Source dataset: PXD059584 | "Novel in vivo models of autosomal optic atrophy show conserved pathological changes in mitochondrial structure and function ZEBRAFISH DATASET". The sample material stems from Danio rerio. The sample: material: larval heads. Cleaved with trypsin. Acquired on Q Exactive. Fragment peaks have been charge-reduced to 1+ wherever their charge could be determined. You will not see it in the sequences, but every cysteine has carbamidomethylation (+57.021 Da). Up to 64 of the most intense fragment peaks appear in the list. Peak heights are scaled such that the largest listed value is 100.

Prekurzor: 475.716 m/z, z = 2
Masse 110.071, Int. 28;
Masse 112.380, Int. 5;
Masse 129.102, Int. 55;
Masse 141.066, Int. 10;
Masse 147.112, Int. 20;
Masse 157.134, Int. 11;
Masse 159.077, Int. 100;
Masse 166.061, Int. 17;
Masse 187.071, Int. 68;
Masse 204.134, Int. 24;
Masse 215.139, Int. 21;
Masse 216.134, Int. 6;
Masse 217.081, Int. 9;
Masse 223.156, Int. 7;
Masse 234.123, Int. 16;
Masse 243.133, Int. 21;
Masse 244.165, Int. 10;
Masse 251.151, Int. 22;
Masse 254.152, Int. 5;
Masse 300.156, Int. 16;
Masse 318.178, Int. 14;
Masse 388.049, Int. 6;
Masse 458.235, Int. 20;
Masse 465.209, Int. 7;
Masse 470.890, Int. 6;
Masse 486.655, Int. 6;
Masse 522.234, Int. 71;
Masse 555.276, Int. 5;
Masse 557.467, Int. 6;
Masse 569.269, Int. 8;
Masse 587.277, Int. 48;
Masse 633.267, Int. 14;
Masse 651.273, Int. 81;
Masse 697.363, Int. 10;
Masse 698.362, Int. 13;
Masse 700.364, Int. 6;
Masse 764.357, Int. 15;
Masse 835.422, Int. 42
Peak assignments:
159.077: a2
651.273: y6
522.234: y5
187.071: b2
129.102: y1-H2O
587.277: y6-CH4SO
204.134: y2
243.133: int. LE
215.139: int. LE-CO
147.112: y1
458.235: y5-CH4SO
300.156: b3
764.357: y7
318.178: y3
633.267: b6
465.209: y4
700.364: y7-CH4SO
Best candidate: DALEGM(ox)NGK
ID confidence: 0.99
Not ruled out: -
Molecular formula: C37H63N11O16S
Theoretical neutral mass: 949.4175 Da
Explained intensity: 71%
Backbone bonds with an ion: 7 of 8
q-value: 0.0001
Protein match: Cold-inducible RNA-binding protein A (cirbpa, Q566W6)
Position in protein: 61-69
Species: Danio rerio
Observed mass: 949.417 Da